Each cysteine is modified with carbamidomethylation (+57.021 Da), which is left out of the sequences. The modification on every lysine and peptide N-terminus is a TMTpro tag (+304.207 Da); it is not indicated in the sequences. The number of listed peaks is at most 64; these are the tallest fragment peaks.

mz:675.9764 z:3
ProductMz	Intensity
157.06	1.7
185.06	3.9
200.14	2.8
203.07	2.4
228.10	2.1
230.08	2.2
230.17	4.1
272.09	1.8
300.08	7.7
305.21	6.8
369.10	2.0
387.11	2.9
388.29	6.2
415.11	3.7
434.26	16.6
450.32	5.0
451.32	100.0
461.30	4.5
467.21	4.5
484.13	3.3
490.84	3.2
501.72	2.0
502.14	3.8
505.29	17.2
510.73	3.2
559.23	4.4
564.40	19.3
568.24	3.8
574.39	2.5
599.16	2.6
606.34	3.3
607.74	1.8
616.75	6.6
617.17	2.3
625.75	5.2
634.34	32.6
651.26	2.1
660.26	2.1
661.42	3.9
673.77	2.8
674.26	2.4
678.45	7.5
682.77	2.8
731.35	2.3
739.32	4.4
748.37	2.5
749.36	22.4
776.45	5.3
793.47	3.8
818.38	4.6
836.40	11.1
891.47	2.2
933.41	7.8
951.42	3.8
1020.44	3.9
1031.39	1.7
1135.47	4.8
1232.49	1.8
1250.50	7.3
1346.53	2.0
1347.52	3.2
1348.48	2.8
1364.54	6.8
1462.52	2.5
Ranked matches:
#1 EAEDSDS[+79.9663]DDNIK (prob. 55%)
#2 EAEDS[+79.9663]DSDDNIK (prob. 40%)
Protein: Protein IWS1 homolog (IWS1, Q96ST2); Protein positions: 507-518; Taxon: Homo sapiens; Observed mass: 2024.907 Da
Marked peaks under the best match: [(451.32, "y1"), (634.34, "b3"), (749.36, "b4"), (564.40, "y2"), (505.29, "b2"), (434.26, "b1"), (836.40, "b5"), (933.41, "b6-H2O"), (678.45, "y3"), (1250.50, "b9-H3PO4"), (305.21, "cleaved tag"), (1364.54, "b10-H3PO4"), (776.45, "y4-NH3"), (1135.47, "b8-H3PO4"), (818.38, "b5-H2O"), (185.06, "internal DS-H2O"), (661.42, "y3-NH3"), (1020.44, "b7-H3PO4"), (951.42, "b6"), (793.47, "y4"), (606.34, "a3"), (1348.48, "b9"), (1462.52, "b10"), (203.07, "internal DS"), (731.35, "b4-H2O"), (230.08, "internal DN"), (891.47, "y5-NH3")]

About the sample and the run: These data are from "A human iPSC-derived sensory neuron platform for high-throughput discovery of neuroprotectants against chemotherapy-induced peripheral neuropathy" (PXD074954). Species sampled: Homo sapiens. Conditions of this sample: run type: fraction series; extract: Fe-NTA phosphopeptide enrichment; fraction: 17. Peptides were produced with trypsin as the protease. Setup: Orbitrap Ascend, HCD.